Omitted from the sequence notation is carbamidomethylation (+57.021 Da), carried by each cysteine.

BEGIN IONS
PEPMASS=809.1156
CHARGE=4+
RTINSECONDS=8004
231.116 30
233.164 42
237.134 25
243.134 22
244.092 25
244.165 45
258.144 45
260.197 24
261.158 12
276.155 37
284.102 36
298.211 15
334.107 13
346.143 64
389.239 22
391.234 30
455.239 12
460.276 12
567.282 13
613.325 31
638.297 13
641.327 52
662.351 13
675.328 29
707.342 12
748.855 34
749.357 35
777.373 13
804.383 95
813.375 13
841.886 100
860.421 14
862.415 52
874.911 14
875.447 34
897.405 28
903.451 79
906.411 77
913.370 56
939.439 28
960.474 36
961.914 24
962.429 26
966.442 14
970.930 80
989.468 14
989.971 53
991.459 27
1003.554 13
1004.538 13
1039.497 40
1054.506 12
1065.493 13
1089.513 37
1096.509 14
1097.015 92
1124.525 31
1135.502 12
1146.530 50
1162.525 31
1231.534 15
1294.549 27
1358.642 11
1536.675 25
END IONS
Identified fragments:
  276.155 y2
  389.239 y3
  460.276 y4
  662.351 y6
  777.373 y7
  906.411 y8
  567.282 y10²⁺
  675.328 y12²⁺
  748.855 y13²⁺
  813.375 y14²⁺
  841.886 y15²⁺
  970.930 y17²⁺
  455.239 b4
  641.327 b5
  804.383 b6
  903.451 b7
  960.474 b8
  1089.513 b9
  1146.530 b10
  258.144 y2-H2O
  897.405 y16-H2O²⁺
  961.914 y17-H2O²⁺
  613.325 a5
  237.134 int. VH
  243.134 int. LE
  244.092 int. GEG
  334.107 int. EGM[+15.9949]
  749.357 y13²⁺ 13C
Peptide call: AFVHWYVGEGM[+15.9949]EEGEFSEAREDMAALEK
Probability correct: 90%
Chemical formula: C142H205N35O48S2; Theoretical neutral mass: 3232.4118 Da; Bond coverage: 19 of 27; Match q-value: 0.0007; Neutral mass: 3232.433 Da; Stretches of unproven order: A1-H4, S17-E18, A19-R20, M23-A24, E27-K28

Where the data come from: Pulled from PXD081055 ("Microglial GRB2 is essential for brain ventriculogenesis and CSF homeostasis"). Species sampled: Mus musculus. Sample details: material: whole brain; genotype: wild type (Grb2 fl/fl control). The proteins had been digested by trypsin. The instrument was Q Exactive Plus, and the fragmentation method was HCD.